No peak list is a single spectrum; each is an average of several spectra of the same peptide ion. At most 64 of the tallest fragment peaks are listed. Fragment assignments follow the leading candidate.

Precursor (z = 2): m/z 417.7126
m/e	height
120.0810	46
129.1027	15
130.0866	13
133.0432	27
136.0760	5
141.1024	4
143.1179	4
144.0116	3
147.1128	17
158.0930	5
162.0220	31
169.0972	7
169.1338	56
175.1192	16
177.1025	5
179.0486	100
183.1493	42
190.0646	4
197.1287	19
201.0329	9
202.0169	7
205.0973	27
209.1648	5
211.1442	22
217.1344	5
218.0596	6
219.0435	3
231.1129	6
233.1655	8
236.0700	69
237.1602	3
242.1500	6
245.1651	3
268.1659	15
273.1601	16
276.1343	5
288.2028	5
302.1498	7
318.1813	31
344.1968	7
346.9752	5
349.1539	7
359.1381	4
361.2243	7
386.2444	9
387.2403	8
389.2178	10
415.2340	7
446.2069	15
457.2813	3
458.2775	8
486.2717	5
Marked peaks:
179.0486	y1 +C[Carbamidomethyl]
236.0700	y2 +G
349.1539	y3 +L
446.2069	y4 +P
205.0973	b2 +FG
318.1813	b3 +L
389.2178	b4 +A
486.2717	b5 +P
218.0596	y2-H2O
177.1025	a2
361.2243	a4
458.2775	a5
141.1024	int(AP-CO)
169.0972	int(AP)
183.1493	int(PL-CO)
211.1442	int(PL)
242.1500	int(GLA)
268.1659	int(PLG)
120.0810	F immonium
133.0432	C(cam) immonium
Hits:
- FGLAPLGC[Carbamidomethyl], probability 0.99
Modifications: carbamidomethylation on C8 | Chemical formula: C38H59N9O10S | Monoisotopic mass: 833.4106 Da | Explained intensity: 59% | Bonds covered: 6 of 7 | Order not shown by the fragments: F1-G2

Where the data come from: This sample is of Escherichia coli origin. Ion dissociation was performed by HCD.